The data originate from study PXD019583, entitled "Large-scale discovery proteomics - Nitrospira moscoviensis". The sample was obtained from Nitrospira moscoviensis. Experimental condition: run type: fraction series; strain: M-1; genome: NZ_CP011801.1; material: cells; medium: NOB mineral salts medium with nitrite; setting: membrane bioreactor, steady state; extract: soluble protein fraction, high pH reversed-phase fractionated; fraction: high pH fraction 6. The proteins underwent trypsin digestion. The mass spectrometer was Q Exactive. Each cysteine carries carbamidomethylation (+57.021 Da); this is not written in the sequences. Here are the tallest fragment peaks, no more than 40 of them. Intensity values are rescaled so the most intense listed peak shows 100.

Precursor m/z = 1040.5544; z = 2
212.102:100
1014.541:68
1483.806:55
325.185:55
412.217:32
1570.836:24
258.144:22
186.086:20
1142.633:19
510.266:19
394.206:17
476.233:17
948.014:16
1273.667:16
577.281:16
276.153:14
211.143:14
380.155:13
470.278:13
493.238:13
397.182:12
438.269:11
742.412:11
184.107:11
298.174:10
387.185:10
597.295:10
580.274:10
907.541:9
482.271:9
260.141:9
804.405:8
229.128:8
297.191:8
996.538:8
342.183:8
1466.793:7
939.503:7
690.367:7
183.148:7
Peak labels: 276.15 y2 +EK, 476.23 y4 +AE, 577.28 y5 +T, 690.37 y6 +L, 804.41 y7 +N, 1014.54 y9 +PL, 1142.63 y10 +K, 1273.67 y11 +M, 1483.81 y13 +PL, 742.41 y13^2, 1570.84 y14 +S, 948.01 y17^2 +PNL, 186.09 b2 +AN, 397.18 b4 +PN, 510.27 b5 +L, 597.30 b6 +S, 258.14 y2-H2O, 387.19 y3-H2O, 996.54 y9-H2O, 1466.79 y13-NH3, 939.50 y17-NH3^2, 380.16 b4-NH3, 493.24 b5-NH3, 580.27 b6-NH3, 482.27 a5, 183.15 internal PL-CO, 184.11 internal NP-CO, 211.14 internal PL, 212.10 internal NP, 260.14 internal MK, 298.17 internal LSP, 325.19 internal PNL, 342.18 internal PLM, 412.22 internal PNLS, 438.27 internal PLNL, 470.28 internal PLMK
Likeliest peptide: ANPNLSPLMKPLNLTAEEK, 99%
Modified residues: none
Precursor mass error: -4.4 ppm
Matched intensity: 94%
Taxon: Nitrospira moscoviensis
Residues the ladder does not order: A1-N2, P3-N4, P7-L8, P11-L12, A16-E17, E18-K19